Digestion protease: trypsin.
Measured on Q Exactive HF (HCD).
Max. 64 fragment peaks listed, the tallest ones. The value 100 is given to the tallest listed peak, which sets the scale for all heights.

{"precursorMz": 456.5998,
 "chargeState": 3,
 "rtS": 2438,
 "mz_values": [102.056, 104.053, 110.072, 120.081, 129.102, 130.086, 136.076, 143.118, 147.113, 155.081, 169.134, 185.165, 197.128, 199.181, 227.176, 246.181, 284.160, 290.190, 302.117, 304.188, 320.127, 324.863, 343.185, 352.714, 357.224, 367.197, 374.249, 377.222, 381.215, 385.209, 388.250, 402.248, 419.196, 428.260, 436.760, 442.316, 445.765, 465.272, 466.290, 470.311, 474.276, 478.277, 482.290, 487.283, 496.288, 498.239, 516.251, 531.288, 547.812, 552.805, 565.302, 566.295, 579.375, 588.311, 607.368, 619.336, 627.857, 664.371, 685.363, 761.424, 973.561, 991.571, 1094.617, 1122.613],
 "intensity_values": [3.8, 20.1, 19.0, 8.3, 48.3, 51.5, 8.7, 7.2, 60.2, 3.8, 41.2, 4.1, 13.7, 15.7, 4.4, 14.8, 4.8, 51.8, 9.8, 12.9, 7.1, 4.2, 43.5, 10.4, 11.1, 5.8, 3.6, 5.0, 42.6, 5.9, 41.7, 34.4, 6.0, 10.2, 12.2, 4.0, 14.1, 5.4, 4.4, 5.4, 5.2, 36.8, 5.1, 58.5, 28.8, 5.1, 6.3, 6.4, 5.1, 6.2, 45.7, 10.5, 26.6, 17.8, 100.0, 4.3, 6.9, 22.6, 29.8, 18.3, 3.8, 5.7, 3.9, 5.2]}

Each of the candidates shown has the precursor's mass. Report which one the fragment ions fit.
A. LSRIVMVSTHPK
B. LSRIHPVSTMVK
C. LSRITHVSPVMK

Final answer: B, LSRIHPVSTMVK. Matched b and y fragment ions: 4 for A, 18 for B and 8 for C.

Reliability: 0.99
Interpreted peaks: 104.053 (imm M), 110.072 (imm H), 129.102 (y(1)-H2O), 130.086 (y(1)-NH3), 147.113 (y(1)), 169.134 (PV-CO internal), 197.128 (PV internal), 246.181 (y(2)), 284.160 (PVS internal), 302.117 (STM-H2O internal), 304.188 (b(5)^2+), 320.127 (STM internal), 352.714 (b(6)^2+), 357.224 (b(3)), 377.222 (y(3)), 381.215 (y(7)^2+), 385.209 (PVST internal), 402.248 (b(7)^2+), 419.196 (VSTM internal), 436.760 (b(8)-H2O^2+), 442.316 (a(4)), 445.765 (b(8)^2+), 470.311 (b(4)), 487.283 (b(9)-H2O^2+), 496.288 (b(9)^2+), 516.251 (PVSTM internal), 552.805 (b(10)-H2O^2+), 565.302 (y(5)), 579.375 (a(5)), 607.368 (b(5)), 619.336 (y(11)-NH3^2+), 627.857 (y(11)^2+), 664.371 (y(6)), 761.424 (y(7)), 973.561 (b(9)-H2O), 991.571 (b(9)), 1094.617 (a(10)), 1122.613 (b(10))